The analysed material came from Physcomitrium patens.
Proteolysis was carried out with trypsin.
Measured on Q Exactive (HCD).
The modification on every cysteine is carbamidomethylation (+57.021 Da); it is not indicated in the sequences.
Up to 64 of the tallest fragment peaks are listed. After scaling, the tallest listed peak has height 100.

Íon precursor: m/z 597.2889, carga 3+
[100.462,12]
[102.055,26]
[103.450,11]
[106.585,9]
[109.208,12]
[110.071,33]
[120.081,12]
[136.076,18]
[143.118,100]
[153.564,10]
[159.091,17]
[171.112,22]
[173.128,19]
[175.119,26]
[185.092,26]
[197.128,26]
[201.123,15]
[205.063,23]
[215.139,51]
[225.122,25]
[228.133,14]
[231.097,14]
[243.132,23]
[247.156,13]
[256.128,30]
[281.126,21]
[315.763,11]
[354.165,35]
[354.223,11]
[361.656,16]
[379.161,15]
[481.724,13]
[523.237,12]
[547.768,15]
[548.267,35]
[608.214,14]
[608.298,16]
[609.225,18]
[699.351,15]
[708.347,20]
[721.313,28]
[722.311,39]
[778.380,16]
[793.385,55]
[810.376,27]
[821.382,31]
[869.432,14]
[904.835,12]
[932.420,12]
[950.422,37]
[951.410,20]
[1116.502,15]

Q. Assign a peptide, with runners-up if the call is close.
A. GLGM(+15.99)TVVAHDPYASAER 0.99

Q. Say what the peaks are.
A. imm E at 102.055, imm H at 110.071, imm Y at 136.076, a2 at 143.118, b2 at 171.112, y1 at 175.119, b3 at 228.133, y9++ at 523.237, b11++ at 547.768, y11++ at 608.298, y13-H2O++ at 699.351, b14++ at 708.347, y15-CH4SO++ at 778.380, y7 at 793.385, y15++ at 810.376, y10 at 1116.502

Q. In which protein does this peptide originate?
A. D-3-phosphoglycerate dehydrogenase (LOC112288750, A0A2K1JUU3), residues 263 to 279.

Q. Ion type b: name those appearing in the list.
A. b2, b3, b11 and b14.

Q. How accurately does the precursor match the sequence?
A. Computed m/z 597.2894, giving -0.9 ppm error.